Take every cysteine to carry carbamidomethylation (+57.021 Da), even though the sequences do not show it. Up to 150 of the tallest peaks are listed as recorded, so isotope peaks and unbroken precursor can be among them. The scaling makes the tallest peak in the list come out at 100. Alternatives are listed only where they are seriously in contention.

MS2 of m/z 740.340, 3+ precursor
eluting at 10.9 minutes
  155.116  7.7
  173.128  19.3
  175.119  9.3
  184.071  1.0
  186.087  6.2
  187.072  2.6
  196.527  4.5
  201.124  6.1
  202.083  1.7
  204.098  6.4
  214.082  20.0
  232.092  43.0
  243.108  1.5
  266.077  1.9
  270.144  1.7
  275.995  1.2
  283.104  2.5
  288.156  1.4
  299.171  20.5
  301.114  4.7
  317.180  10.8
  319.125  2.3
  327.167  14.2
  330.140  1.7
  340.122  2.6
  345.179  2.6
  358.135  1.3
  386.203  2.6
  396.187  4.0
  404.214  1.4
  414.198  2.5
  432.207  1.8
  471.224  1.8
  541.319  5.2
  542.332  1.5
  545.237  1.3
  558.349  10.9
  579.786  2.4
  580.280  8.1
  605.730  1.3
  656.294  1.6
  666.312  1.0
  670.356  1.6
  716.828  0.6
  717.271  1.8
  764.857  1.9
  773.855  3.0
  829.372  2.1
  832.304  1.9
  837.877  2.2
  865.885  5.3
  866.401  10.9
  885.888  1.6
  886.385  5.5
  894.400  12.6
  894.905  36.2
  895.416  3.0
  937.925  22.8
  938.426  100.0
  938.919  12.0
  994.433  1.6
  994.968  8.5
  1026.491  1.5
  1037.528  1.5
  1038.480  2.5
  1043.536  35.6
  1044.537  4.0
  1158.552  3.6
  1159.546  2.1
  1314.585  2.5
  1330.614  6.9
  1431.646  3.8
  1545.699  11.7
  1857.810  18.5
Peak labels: y1 175.12 | y5 558.35 | y10 1043.54 | y11 1158.55 | y11++ 579.79 | y13 1330.61 | y14 1431.65 | y15 1545.70 | y17++ 865.89 | y18++ 894.40 | y19++ 937.93 | b3 232.09 | b4 345.18 | b5 432.21 | y5-NH3 541.32 | y6-NH3 670.36 | y10-NH3 1026.49 | y18-NH3++ 885.89 | y19-NH3 1857.81 | b3-H2O 214.08 | b4-H2O 327.17 | b5-H2O 414.20 | b6-H2O 471.22 | b8-H2O 656.29 | a3 204.10 | a4 317.18 | a5 404.21 | int SI-CO 173.13 | int SGG-H2O 184.07 | int GQ 186.09 | int EG 187.07 | int SI 201.12 | int SGG 202.08 | int QN 243.11 | int SIS-H2O 270.14 | int SIS 288.16 | int SGGQ 330.14 | y10 isotope 1044.54 | y11 isotope 1159.55
ID: SGSISGGQNTGDDNGNAEGGLRR
Conf.: 0.99
Modified residues: none; Calculated mass: 2217.9959 Da; Intensity explained: 54%; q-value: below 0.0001; Source protein: RNB domain-containing protein (SMACR_07544, A0A8S8ZWR5); Taxon: Sordaria macrospora; Order not fixed by the main ion series: S1-S3, G7-Q8, G11-D12, N14-E18, G19-R22

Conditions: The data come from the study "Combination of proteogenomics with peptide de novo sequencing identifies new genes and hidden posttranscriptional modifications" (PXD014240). Sample origin: Sordaria macrospora. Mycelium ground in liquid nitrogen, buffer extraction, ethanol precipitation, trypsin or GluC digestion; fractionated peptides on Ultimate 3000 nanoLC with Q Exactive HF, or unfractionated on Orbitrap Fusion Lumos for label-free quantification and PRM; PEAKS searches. The sample: strain: R19027 (wild type); genotype: wild type; genome: PRJNA391581; material: mycelium; time: 7 days; medium: BMM liquid medium; method: trypsin digestion, pH 8. Protease: trypsin.